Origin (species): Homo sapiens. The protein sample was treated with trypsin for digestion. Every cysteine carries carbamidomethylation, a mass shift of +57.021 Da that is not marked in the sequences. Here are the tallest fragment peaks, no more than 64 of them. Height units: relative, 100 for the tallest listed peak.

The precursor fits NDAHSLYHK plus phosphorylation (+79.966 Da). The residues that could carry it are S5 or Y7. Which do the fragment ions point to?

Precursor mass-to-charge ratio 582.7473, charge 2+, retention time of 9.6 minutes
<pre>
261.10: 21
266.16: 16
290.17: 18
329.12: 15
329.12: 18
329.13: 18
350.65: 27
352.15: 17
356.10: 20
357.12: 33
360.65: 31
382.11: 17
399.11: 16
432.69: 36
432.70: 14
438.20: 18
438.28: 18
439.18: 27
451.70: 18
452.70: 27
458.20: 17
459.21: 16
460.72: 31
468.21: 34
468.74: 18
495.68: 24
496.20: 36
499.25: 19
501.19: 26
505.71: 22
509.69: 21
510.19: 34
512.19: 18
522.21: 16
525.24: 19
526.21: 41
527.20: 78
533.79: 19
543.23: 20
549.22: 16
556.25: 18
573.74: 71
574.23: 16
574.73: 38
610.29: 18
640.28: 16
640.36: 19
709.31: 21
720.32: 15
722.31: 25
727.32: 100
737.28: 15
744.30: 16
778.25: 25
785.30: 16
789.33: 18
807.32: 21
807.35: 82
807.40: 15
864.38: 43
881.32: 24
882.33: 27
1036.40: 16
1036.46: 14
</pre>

The residue carrying it is Y7: NDAHSLY[Phospho]HK. The modification must be on Y7, not on S5, to fit y(3) at 527.20 and y(4) at 640.28.

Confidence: 99%
Matched peaks:
527.20  y(3)
640.28  y(4)
727.32  y(5)
864.38  y(6)
432.69  y(6) 2+
468.21  y(7) 2+
881.32  b(7)
509.69  b(8) 2+
709.31  y(5)-H2O
573.74  precursor-H2O 2+
574.23  precursor-NH3 2+
882.33  b(7) isotope